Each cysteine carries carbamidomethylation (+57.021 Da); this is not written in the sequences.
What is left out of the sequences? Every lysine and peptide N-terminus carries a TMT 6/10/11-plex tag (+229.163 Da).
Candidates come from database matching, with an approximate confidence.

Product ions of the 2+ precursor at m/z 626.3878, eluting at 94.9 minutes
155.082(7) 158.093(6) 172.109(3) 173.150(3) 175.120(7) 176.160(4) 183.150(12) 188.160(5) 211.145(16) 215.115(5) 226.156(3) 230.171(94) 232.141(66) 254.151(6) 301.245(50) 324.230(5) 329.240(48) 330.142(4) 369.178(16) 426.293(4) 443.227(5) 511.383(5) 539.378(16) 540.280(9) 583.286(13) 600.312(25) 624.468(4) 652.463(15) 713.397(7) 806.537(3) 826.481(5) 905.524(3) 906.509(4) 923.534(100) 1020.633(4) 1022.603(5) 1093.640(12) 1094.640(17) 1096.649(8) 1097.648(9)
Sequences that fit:
* VPLLPGVDGR	secure
Calculated mass: 1250.7550 Da | Mass error: +4.9 ppm | Bonds covered: 7 of 9 | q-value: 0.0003 | Protein: Tryptophan--tRNA ligase (Dhaf_3426, B8FPL2) | Protein positions: 186-195 | Precursor neutral mass: 1250.761 Da
Annotation:
ion	m/z
y1	175.120
y2	232.141
y6	600.312
y7	713.397
y8	826.481
y9	923.534
b1	329.240
b2	426.293
b3	539.378
b4	652.463
b6	806.537
b8	1020.633
y1-NH3	158.093
y2-NH3	215.115
y3-NH3	330.142
y6-NH3	583.286
y9-H2O	905.524
y9-NH3	906.509
a1	301.245
a3	511.383
a4	624.468
int(PG)	155.082
int(PL-CO)	183.150
int(PL)	211.145
int(PGV)	254.151
int(PLL)	324.230
int(PGVD)	369.178
whole tag	230.171

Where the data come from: The sample was prepared from Desulfitobacterium hafniense DCB-2. The enzyme used for digestion was trypsin. Run on Orbitrap Fusion Lumos, fragmented with HCD.